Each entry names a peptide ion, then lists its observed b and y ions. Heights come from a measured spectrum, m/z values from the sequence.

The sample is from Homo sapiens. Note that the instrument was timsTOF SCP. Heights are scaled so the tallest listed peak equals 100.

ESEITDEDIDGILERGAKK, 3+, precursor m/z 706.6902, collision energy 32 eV
```text
(346.124; 31) "b3"
(459.209; 41) "b4"
(486.303; 64) "y9 2+"
(543.817; 52) "y10 2+"
(560.256; 33) "b5"
(600.359; 40) "y11 2+"
(657.872; 47) "y12 2+"
(722.394; 51) "y13 2+"
(779.907; 39) "y14 2+"
(801.494; 41) "y7"
(830.431; 67) "y15 2+"
(886.973; 59) "y16 2+"
(951.494; 100) "y17 2+"
(971.600; 26) "y9"
(1086.627; 33) "y10"
```

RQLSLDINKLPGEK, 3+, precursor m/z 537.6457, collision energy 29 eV
```text
(243.145; 25) "b4 2+"
(276.155; 25) "y2"
(285.167; 20) "b2"
(333.177; 34) "y3"
(357.201; 42) "b6 2+"
(393.229; 42) "y7 2+"
(398.251; 23) "b3"
(413.743; 41) "b7 2+"
(430.230; 77) "y4"
(449.771; 52) "y8 2+"
(485.283; 46) "b4"
(507.285; 42) "y9 2+"
(543.314; 38) "y5"
(591.354; 40) "b10 2+"
(598.367; 22) "b5"
(607.343; 26) "y11 2+"
(668.391; 28) "b12 2+"
(671.409; 53) "y6"
(713.394; 100) "b6"
(732.912; 31) "b13 2+"
(785.452; 24) "y7"
(826.478; 32) "b7"
(898.536; 11) "y8"
(940.521; 62) "b8"
(1013.563; 15) "y9"
(1068.616; 16) "b9"
```

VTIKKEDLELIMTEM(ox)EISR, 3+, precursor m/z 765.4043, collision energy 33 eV
```text
(504.278; 59) "y4"
(528.800; 90) "b9 2+"
(563.268; 97) "y9 2+"
(585.342; 100) "b10 2+"
(641.884; 61) "b11 2+"
(757.929; 37) "b13 2+"
(780.356; 26) "y6"
(881.403; 48) "y7"
(1012.444; 34) "y8"
(1169.678; 33) "b10"
(1282.762; 33) "b11"
```

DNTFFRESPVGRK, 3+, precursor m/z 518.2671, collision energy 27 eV
```text
(230.077; 79) "b2"
(360.235; 37) "y3"
(459.304; 35) "y4"
(464.770; 100) "y8 2+"
(499.222; 76) "b8 2+"
(556.357; 81) "y5"
(611.838; 60) "y10 2+"
(643.389; 38) "y6"
(662.362; 78) "y11 2+"
(781.363; 51) "b6"
(997.437; 63) "b8"
```

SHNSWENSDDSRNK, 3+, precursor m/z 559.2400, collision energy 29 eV
```text
(225.098; 38) "b2"
(310.162; 99) "y5 2+"
(339.141; 62) "b3"
(426.173; 50) "b4"
(471.689; 100) "b8 2+"
(619.316; 45) "y5"
(669.289; 53) "y11 2+"
(726.311; 99) "y12 2+"
(741.295; 37) "b6"
(765.304; 78) "b13 2+"
(821.375; 39) "y7"
```

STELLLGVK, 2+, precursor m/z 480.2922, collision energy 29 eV
```text
(303.203; 31) "y3"
(318.130; 34) "b3"
(416.287; 46) "y4"
(431.214; 23) "b4"
(529.371; 95) "y5"
(642.455; 100) "y6"
(771.497; 59) "y7"
```

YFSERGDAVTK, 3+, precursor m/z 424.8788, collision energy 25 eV
```text
(248.160; 17) "y2"
(311.139; 11) "b2"
(347.229; 17) "y3"
(373.711; 5) "y7 2+"
(418.266; 16) "y4"
(428.185; 30) "b7 2+"
(438.233; 23) "y8 2+"
(481.749; 97) "y9 2+"
(555.283; 100) "y10 2+"
(563.762; 24) "b10 2+"
(590.314; 16) "y6"
(683.315; 14) "b5"
(740.336; 7) "b6"
(746.416; 19) "y7"
(926.400; 12) "b8"
(962.490; 5) "y9"
```

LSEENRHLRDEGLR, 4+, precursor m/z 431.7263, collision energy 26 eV
```text
(345.224; 66) "y3"
(373.201; 21) "y6 2+"
(429.743; 72) "y7 2+"
(433.709; 26) "b7 2+"
(474.267; 86) "y4"
(490.251; 23) "b8 2+"
(498.273; 93) "y8 2+"
(568.302; 26) "b9 2+"
(573.251; 3) "b5"
(576.323; 17) "y9 2+"
(589.294; 100) "y5"
(633.345; 18) "y10 2+"
(690.337; 30) "b11 2+"
(697.866; 20) "y11 2+"
(718.847; 48) "b12 2+"
(729.353; 26) "b6"
(745.395; 12) "y6"
(775.390; 22) "b13 2+"
(858.479; 6) "y7"
(866.411; 32) "b7"
(979.496; 22) "b8"
```

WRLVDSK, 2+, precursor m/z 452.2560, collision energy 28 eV
```text
(234.145; 34) "y2"
(343.188; 22) "b2"
(349.172; 19) "y3"
(448.240; 20) "y4"
(456.272; 24) "b3"
(555.340; 30) "b4"
(561.324; 19) "y5"
(670.367; 100) "b5"
(717.425; 12) "y6"
(757.399; 27) "b6"
```

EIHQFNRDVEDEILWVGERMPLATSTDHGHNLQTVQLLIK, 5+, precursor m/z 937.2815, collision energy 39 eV
```text
(373.281; 92) "y3"
(570.283; 67) "b9 2+"
(692.318; 39) "b11 2+"
(713.492; 89) "y6"
(750.936; 86) "y13 2+"
(813.381; 64) "b13 2+"
(869.923; 100) "b14 2+"
```

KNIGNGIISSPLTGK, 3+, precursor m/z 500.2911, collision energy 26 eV
```text
(449.261; 100) "b9 2+"
(515.319; 36) "y5"
(527.294; 32) "b5"
(584.315; 50) "b6"
(602.351; 55) "y6"
(689.383; 54) "y7"
(697.399; 52) "b7"
(802.467; 30) "y8"
```

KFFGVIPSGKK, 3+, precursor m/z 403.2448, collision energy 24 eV
```text
(332.229; 36) "y3"
(419.261; 48) "y4"
(423.239; 64) "b3"
(480.261; 18) "b4"
(516.314; 100) "y5"
(579.329; 64) "b5"
(692.413; 40) "b6"
(789.466; 52) "b7"
```

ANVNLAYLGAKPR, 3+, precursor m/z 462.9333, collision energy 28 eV
```text
(272.172; 56) "y2"
(285.156; 79) "b3"
(321.208; 43) "y6 2+"
(399.199; 35) "b4"
(400.267; 50) "y3"
(402.740; 100) "y7 2+"
(438.259; 73) "y8 2+"
(471.304; 45) "y4"
(494.801; 63) "y9 2+"
(528.325; 54) "y5"
(551.822; 72) "y10 2+"
(583.320; 23) "b6"
(641.409; 51) "y6"
(804.473; 37) "y7"
(875.510; 24) "y8"
(1212.674; 15) "b12"
```